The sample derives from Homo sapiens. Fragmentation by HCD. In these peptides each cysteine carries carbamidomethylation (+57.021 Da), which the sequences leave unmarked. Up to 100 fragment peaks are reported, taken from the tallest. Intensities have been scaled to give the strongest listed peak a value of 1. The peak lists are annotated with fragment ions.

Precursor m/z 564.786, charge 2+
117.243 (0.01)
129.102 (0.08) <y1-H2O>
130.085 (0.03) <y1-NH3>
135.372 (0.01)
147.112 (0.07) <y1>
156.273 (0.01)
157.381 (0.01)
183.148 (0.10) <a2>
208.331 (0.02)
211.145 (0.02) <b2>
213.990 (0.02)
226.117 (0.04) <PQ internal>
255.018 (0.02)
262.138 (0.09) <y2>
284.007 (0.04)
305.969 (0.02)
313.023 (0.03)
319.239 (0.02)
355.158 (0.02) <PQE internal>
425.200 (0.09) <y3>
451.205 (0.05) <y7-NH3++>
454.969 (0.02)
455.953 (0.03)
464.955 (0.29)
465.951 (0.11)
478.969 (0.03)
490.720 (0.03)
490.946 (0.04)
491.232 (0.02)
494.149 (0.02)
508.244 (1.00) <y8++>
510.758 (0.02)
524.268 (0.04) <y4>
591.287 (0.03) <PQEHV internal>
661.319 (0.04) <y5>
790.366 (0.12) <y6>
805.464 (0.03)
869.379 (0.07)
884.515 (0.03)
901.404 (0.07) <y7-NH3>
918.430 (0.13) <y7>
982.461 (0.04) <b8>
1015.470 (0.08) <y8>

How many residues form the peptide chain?
9 amino acid residues.

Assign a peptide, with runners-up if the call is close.
LPQEHVYDK (almost certain)

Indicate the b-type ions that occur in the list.
b2 and b8.

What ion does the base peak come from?
m/z 508.244 is y8++: the last 8 residues (PQEHVYDK), charge 2+.